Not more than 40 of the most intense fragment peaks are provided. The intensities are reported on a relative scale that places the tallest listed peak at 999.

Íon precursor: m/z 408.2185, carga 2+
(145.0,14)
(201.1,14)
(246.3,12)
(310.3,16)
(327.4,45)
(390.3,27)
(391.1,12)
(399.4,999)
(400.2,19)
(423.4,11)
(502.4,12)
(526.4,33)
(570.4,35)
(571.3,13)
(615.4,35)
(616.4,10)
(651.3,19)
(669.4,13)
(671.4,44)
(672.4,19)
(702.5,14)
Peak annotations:
327.4: y5-H2O++
399.4: parent-H2O++
570.4: y4
571.3: y4 isotope
671.4: y5
672.4: y5 isotope
Interpretation: SGTFLYK
How sure: 0.99
Theoretical neutral mass: 814.4225 Da
Backbone bonds with an ion: 2 of 6

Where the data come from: Species listed for the study: Bathymodiolus thermophilus and Bathymodiolus azoricus. Conditions of this sample: material: gill tissue. Proteolytic enzyme: trypsin. Fragment m/z values are accurate only to about 0.5.